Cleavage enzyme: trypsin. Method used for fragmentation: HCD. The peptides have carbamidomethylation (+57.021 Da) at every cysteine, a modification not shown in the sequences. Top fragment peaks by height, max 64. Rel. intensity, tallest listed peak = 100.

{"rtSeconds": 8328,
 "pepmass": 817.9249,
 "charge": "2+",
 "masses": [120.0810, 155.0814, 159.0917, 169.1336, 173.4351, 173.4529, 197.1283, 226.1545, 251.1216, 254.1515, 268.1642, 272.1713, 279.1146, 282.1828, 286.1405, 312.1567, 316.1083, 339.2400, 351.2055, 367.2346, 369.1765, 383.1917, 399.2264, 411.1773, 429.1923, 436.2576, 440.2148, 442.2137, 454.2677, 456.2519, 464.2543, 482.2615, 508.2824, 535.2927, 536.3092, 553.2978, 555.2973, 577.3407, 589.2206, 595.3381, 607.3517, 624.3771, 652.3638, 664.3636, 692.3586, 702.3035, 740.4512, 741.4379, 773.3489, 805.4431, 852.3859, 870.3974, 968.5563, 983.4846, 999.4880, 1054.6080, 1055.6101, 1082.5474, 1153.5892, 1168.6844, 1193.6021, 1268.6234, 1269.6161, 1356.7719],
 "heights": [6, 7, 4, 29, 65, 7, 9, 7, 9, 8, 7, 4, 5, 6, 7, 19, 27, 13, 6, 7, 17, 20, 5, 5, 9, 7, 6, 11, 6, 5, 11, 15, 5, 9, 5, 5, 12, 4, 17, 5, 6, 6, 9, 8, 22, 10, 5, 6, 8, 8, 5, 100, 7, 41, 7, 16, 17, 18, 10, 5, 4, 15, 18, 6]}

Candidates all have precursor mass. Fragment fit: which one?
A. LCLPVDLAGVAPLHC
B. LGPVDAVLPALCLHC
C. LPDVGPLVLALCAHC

(B)

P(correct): 99%
Assigned peaks: 155.0814 is GP internal; 169.1336 is PV-CO internal; 197.1283 is PV internal; 254.1515 is GPV internal; 268.1642 is b3+; 282.1828 is LPA internal; 286.1405 is VDA internal; 312.1567 is PVD internal; 316.1083 is y2+; 339.2400 is a4+; 367.2346 is b4+; 369.1765 is GPVD internal; 383.1917 is PVDA internal; 399.2264 is DAVL internal; 429.1923 is y3+; 442.2137 is PALC internal; 454.2677 is a5+; 464.2543 is b5-H2O+; 482.2615 is b5+; 535.2927 is b6-H2O+; 553.2978 is b6+; 555.2973 is PALCL internal; 589.2206 is y4+; 624.3771 is a7+; 652.3638 is b7+; 692.3586 is PALCLH internal; 702.3035 is y5+; 773.3489 is y6+; 870.3974 is y7+; 983.4846 is y8+; 1082.5474 is y9+; 1153.5892 is y10+; 1268.6234 is y11+; 1269.6161 is y11+ isotope